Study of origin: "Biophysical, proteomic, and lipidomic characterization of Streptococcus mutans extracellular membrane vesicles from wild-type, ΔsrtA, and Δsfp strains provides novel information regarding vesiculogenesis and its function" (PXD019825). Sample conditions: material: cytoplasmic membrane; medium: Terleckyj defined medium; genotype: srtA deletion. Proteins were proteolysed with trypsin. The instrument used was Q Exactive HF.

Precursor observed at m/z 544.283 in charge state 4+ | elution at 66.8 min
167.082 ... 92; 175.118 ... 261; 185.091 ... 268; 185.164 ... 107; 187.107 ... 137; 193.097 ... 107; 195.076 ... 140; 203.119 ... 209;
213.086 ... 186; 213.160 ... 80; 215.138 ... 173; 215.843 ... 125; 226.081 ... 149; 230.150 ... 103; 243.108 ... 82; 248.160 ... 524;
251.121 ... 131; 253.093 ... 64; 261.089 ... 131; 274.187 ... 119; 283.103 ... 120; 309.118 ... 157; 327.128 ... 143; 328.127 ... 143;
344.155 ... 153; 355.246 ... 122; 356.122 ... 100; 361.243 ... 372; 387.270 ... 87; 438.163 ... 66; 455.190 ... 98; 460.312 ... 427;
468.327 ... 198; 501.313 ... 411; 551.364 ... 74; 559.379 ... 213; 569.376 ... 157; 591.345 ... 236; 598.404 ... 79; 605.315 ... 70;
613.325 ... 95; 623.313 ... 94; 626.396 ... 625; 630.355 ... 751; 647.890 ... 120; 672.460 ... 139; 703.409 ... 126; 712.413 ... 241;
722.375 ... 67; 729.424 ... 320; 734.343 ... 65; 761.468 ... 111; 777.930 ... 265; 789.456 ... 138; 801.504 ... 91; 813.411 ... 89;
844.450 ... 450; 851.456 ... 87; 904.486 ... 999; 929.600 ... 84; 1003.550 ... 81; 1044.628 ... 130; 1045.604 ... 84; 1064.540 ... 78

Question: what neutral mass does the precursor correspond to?
Using (m/z − 1.00728) × 4, the mass is 2173.103 Da.

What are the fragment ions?
248.160 → y2+ +TK
361.243 → y3+ +L
460.312 → y4+ +V
559.379 → y5+ +V
672.460 → y6+ +L
801.504 → y7+ +E
929.600 → y8+ +K
1044.628 → y9+ +D
591.345 → y10++ +H
647.890 → y11++ +I
712.413 → y12++ +E
777.930 → y13++ +M
851.456 → y14++ +F
230.150 → y2-H2O+
703.409 → y12-H2O++
213.086 → b2-H2O+
327.128 → b3-H2O+
455.190 → b4-H2O+
344.155 → int. TNQ

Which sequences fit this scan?
ETNQFMEIHDKELVVLTK
Probability: 99%

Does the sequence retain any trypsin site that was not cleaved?
The count is 1, after K11.

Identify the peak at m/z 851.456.
Peak at m/z 851.456, assigned y14++: the last 14 residues (FMEIHDKELVVLTK), charge 2+.

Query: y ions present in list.
y2, y3, y4, y5, y6, y7, y8, y9, y10, y11, y12, y13 and y14.